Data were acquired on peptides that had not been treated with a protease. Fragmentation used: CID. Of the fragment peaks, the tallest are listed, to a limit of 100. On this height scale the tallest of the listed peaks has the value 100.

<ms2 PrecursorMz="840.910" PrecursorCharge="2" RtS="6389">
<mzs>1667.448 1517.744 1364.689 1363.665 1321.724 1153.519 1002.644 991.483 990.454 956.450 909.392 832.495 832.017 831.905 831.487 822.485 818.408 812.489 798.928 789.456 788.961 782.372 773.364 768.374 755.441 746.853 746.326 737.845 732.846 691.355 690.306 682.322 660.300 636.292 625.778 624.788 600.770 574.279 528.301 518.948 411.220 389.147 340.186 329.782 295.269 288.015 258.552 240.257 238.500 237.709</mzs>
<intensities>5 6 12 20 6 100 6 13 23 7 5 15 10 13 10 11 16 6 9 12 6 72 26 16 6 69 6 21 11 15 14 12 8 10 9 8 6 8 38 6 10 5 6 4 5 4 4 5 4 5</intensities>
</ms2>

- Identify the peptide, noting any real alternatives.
  MLSGETAKGDYPLEAV
Assignment confidence: 99%

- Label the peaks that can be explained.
  528.301 [y5], 691.355 [y6], 690.306 [b7], 818.408 [b8], 990.454 [b10], 1153.519 [b11], 1363.665 [b13], 682.322 [b13(2+)], 746.853 [b14(2+)], 782.372 [b15(2+)], 737.845 [b14-18(2+)], 773.364 [b15-18(2+)], 831.905 [p-18(2+)], 340.186 [int PLE], 411.220 [int PLEA]

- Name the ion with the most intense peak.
  The ion b11 accounts for m/z 1153.519: the first 11 residues (MLSGETAKGDY), charge 1+.